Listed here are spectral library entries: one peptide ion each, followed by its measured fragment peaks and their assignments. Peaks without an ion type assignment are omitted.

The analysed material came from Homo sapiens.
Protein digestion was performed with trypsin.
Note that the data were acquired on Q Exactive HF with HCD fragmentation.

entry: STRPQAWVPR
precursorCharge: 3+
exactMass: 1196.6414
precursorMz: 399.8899
mz_array: [175.12, 272.17, 371.24, 557.32, 317.19, 159.09, 505.29, 555.81, 255.14, 158.09, 641.33]
intensity_array: [100, 39, 29, 27, 24, 24, 18, 15, 13, 13, 13]
ann: ["y1", "y2", "y3", "y4", "a3", "imm W", "y8^2", "y9^2", "y2-NH3", "y1-NH3", "b6"]
Certainty: very strong, 99%

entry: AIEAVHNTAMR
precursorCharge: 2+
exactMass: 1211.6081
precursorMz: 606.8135
mz_array: [729.35, 157.13, 175.12, 185.13, 592.29, 365.18, 1028.49, 314.17, 899.45, 828.41, 385.21, 514.75, 243.13, 506.25, 450.23, 505.74]
intensity_array: [100, 95, 82, 65, 61, 54, 53, 40, 39, 33, 31, 25, 25, 21, 20, 18]
ann: ["y6", "a2", "y1", "b2", "y5", "y6^2", "y9", "b3", "y8", "y7", "b4", "y9^2", "int(IE)", "y9-H2O^2 13C", "y8^2", "y9-H2O^2"]
Certainty: very strong, 99%

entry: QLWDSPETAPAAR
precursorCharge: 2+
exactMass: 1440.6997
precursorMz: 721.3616
mz_array: [175.12, 812.43, 899.46, 1200.56, 414.24, 214.15, 159.09, 1014.49, 242.15, 712.35, 224.14, 586.33]
intensity_array: [100, 73, 51, 46, 45, 45, 42, 36, 33, 28, 26, 22]
ann: ["y1", "y8", "y9", "y11", "y4", "a2", "imm W", "y10", "b2", "prec-H2O^2", "b2-H2O", "y6"]
Certainty: very strong, 99%

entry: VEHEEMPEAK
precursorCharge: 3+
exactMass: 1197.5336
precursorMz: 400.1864
mz_array: [444.25, 218.15, 129.10, 624.26, 343.66, 147.11, 227.10, 267.11, 130.09, 495.22, 222.63, 249.10, 396.15, 329.18, 298.14, 378.14, 347.19, 525.19, 366.18, 199.11, 200.14, 279.14]
intensity_array: [100, 86, 76, 65, 59, 52, 47, 43, 41, 36, 34, 33, 29, 29, 28, 27, 20, 20, 18, 16, 15, 13]
ann: ["y4", "y2", "y1-H2O", "b5", "y6-H2O^2", "y1", "int(PE)", "int(EH)", "y1-NH3", "b4", "y4^2", "int(EH-H2O)", "int(EHE)", "y3-H2O", "int(PEA)", "int(EHE-H2O)", "y3", "int(EHEE)", "b3", "int(PE-CO)", "y2-H2O", "y5-H2O^2"]
Certainty: very strong, 99%